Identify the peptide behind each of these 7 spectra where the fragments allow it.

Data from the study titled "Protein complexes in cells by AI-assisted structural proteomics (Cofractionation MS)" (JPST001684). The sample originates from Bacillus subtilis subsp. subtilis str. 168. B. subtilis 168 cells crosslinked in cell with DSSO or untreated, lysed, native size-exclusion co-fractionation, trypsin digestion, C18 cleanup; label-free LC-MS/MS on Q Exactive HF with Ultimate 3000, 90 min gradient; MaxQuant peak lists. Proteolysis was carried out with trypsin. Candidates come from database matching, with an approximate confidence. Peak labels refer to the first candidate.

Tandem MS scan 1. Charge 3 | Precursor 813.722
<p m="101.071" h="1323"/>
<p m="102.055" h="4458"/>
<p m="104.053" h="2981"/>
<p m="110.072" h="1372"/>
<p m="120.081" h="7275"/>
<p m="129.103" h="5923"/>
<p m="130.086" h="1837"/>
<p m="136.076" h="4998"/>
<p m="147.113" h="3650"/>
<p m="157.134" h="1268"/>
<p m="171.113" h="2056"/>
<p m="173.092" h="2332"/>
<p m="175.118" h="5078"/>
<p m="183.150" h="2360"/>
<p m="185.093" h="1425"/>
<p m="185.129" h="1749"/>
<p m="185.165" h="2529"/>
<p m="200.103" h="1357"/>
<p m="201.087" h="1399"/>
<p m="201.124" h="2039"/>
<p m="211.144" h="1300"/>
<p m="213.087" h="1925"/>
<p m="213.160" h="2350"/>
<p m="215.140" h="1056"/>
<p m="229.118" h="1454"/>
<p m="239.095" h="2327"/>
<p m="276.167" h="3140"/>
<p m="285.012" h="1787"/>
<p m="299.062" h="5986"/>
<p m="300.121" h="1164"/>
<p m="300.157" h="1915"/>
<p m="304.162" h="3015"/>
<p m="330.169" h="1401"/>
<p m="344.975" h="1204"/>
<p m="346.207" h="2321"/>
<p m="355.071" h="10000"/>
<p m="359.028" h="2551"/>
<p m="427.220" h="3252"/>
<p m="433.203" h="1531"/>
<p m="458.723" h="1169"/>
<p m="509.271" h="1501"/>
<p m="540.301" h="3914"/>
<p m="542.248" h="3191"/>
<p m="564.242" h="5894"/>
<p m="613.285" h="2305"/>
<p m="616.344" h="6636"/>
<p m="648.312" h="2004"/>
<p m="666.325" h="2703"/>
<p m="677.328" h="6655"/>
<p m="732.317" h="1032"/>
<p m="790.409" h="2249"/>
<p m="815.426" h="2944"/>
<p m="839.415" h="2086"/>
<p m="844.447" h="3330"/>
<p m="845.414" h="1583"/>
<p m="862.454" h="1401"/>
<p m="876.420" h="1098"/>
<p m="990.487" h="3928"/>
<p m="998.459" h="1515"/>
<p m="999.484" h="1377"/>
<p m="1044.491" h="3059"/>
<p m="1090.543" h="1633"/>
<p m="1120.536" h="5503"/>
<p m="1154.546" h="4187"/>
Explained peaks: {"y1": 175.12, "y2": 304.16, "y3": 433.20, "y4": 564.24, "y5": 677.33, "y6": 790.41, "y8": 990.49, "b2": 173.09, "imm E": 102.06, "imm M": 104.05}
Peptide candidates:
- TAGC[+71.0371]C[+71.0371]LIGTASTVEEALLMEER 0.90
Precursor neutral mass: 2438.144 Da

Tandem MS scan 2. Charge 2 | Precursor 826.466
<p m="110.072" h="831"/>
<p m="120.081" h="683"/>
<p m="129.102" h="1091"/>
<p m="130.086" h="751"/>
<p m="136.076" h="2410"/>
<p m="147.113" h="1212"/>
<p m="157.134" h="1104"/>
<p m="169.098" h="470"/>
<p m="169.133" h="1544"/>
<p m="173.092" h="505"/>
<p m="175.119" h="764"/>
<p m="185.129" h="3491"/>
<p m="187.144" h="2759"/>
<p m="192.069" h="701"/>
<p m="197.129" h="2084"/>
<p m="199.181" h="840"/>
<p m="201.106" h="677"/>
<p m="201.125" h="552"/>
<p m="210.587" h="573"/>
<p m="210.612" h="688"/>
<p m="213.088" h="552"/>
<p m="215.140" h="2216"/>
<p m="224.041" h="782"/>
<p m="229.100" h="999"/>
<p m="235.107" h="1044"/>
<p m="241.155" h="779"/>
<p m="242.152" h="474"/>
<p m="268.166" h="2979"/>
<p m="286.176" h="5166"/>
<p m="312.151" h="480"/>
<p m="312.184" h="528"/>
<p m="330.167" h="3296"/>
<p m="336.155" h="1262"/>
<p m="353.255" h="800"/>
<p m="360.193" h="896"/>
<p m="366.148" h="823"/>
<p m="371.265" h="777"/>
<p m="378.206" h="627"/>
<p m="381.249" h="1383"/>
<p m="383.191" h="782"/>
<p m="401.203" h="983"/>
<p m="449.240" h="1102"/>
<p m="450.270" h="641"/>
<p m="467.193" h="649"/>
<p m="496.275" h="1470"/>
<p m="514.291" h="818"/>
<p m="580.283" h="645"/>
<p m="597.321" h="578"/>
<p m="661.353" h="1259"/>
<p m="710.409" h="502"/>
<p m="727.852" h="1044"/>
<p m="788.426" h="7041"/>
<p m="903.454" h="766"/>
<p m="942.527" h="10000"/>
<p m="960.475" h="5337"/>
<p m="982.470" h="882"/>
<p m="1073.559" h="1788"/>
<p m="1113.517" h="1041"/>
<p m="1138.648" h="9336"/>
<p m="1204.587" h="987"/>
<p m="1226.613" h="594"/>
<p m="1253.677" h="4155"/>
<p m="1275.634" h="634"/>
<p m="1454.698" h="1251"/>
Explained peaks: {"y1": 147.11, "y6": 661.35, "y9": 942.53, "y11": 1138.65, "y12": 1253.68, "b2": 185.13, "b3": 286.18, "b5": 514.29, "b7": 710.41, "y1-H2O": 129.10, "y1-NH3": 130.09, "y2-NH3": 201.13, "b3-H2O": 268.17, "b4-H2O": 381.25, "b5-H2O": 496.28, "a2": 157.13, "int PA": 169.10, "int PV-CO": 169.13, "int AT": 173.09, "int TI-CO": 187.14, "int PV": 197.13, "int DP": 213.09, "int TI": 215.14, "int TID": 330.17, "int ATID": 401.20, "int PAISVE": 597.32}
Peptide candidates:
- LATIDPVPAISVEQAK 0.90
Precursor neutral mass: 1650.917 Da

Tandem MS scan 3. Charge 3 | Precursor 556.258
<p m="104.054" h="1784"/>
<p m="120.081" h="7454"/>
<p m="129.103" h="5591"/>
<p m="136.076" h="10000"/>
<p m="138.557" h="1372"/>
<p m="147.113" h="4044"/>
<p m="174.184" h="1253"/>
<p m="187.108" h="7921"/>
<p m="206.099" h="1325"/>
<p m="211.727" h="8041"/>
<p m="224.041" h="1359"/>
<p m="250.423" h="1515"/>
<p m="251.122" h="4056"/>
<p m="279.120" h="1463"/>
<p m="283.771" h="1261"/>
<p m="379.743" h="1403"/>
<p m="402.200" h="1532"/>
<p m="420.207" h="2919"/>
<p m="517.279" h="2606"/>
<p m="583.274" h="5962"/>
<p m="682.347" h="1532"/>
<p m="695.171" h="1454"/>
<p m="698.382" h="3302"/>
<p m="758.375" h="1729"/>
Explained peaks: {"y1": 147.11, "y4": 420.21, "y5": 583.27, "y6": 682.35, "b2": 279.12, "y1-H2O": 129.10, "y4-H2O": 402.20, "a2": 251.12, "imm M": 104.05, "imm F": 120.08, "imm Y": 136.08}
Peptide candidates:
- MFMAYGVNAVYGTDK 0.90
Precursor neutral mass: 1665.752 Da

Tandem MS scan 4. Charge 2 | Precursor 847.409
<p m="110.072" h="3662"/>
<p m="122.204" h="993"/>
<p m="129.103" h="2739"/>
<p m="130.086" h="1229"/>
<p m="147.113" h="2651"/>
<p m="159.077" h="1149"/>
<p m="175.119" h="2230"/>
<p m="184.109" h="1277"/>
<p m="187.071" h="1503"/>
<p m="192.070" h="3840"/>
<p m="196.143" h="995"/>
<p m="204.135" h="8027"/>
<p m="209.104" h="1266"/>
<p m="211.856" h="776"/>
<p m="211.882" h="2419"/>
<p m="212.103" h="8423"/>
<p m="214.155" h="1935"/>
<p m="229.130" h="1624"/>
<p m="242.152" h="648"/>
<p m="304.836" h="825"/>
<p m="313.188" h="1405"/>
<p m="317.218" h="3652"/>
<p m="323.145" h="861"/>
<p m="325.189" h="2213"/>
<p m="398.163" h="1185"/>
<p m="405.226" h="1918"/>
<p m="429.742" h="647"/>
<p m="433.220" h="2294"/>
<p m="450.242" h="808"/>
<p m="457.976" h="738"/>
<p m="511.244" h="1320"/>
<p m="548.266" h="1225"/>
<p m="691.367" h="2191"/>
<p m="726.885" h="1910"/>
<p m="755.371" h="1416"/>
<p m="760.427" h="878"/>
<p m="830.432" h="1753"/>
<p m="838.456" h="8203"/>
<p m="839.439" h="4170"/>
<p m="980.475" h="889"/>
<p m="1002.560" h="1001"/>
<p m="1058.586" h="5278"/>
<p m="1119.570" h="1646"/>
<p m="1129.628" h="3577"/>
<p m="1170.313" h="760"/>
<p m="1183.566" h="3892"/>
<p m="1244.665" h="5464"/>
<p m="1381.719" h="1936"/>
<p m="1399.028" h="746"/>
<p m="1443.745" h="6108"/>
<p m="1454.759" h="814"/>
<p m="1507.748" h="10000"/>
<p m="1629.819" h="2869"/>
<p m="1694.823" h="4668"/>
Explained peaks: {"y1": 147.11, "y2": 204.14, "y3": 317.22, "y10": 1183.57, "y13": 1507.75, "b2": 187.07, "b4": 398.16, "b5": 511.24, "y1-H2O": 129.10, "y1-NH3": 130.09, "y10-CH4SO": 1119.57, "y13-CH4SO": 1443.75, "a2": 159.08, "int PNL": 325.19}
Peptide candidates:
- GEPNLGFKEM[Oxidation]EEIGK 0.90
Precursor neutral mass: 1692.803 Da

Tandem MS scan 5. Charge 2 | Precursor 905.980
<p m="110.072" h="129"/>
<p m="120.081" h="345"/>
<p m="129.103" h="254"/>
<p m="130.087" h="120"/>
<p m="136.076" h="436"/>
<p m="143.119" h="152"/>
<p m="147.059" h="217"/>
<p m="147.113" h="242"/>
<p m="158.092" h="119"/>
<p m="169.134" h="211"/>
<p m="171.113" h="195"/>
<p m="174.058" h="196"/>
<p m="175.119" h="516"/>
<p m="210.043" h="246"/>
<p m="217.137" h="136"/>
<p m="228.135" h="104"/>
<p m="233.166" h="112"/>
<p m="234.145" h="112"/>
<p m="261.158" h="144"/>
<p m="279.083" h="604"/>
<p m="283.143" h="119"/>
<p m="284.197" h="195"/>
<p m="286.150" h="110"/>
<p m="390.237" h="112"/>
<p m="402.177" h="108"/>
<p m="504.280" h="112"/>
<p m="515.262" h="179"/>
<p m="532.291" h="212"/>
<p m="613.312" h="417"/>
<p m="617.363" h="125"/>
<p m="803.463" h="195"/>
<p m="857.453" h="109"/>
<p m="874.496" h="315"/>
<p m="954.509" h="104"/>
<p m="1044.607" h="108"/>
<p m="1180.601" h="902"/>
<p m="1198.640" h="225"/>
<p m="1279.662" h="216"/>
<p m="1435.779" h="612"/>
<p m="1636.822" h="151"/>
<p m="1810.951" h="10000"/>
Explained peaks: {"y1": 175.12, "y4": 613.31, "y7": 954.51, "y9": 1180.60, "y10": 1279.66, "y11": 1435.78, "b2": 261.16, "b4": 532.29, "b7": 857.45, "b10": 1198.64, "b13": 1636.82, "y1-NH3": 158.09, "y2-NH3": 286.15, "b4-NH3": 515.26, "a2": 233.17, "precursor": 1810.95, "imm F": 120.08, "imm Y": 136.08}
Peptide candidates:
- LFDRVPEVLEFYQR 0.99
Precursor neutral mass: 1809.945 Da

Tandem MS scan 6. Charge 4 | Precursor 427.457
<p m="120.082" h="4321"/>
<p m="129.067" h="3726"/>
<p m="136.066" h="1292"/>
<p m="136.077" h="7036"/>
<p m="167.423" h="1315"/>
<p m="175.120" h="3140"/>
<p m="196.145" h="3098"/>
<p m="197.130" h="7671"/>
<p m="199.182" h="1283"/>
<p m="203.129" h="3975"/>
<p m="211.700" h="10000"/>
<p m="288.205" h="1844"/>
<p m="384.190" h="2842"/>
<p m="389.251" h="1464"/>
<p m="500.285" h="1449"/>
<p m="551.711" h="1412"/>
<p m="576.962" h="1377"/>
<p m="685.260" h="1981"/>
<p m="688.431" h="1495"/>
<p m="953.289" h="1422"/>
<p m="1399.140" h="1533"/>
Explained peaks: {"y1": 175.12, "imm Y": 136.08}
Peptide candidates:
- [Gln->pyro-Glu]-QVIEAENVM[Oxidation]IAYDGR 0.60
Precursor neutral mass: 1705.799 Da

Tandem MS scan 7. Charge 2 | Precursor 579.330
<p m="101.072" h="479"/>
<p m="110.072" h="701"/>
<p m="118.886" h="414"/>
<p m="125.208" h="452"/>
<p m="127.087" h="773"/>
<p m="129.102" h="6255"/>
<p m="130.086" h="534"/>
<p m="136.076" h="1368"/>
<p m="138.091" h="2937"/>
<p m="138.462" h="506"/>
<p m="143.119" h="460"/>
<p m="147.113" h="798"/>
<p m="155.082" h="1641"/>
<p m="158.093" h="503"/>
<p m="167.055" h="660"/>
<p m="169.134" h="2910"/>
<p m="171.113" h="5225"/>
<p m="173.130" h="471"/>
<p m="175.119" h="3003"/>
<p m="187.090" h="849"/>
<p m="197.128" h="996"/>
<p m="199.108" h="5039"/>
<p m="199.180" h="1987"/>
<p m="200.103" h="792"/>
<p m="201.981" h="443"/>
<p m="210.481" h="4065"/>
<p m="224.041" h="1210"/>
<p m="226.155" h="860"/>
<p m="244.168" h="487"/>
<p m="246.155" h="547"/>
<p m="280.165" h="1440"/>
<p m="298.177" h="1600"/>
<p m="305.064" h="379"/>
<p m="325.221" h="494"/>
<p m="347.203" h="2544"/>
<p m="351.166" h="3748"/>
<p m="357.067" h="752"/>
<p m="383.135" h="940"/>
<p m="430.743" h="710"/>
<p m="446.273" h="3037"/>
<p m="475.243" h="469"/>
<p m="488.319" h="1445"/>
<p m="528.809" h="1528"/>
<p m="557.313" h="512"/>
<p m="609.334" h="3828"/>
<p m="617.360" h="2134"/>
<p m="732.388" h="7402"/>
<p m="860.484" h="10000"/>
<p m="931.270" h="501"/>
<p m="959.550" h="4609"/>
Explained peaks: {"y1": 175.12, "y4": 488.32, "y5": 617.36, "y6": 732.39, "y7": 860.48, "y7²⁺": 430.74, "y8": 959.55, "y9²⁺": 528.81, "b2": 199.11, "b3": 298.18, "y1-NH3": 158.09, "b3-H2O": 280.17, "a2": 171.11, "int PV-CO": 169.13, "int PV": 197.13, "int PVK": 325.22}
Peptide candidates:
- TPVKDEIISR 0.50
- TPVKDEILSR 0.50
I/L variants: identical fragment masses.
Precursor neutral mass: 1156.645 Da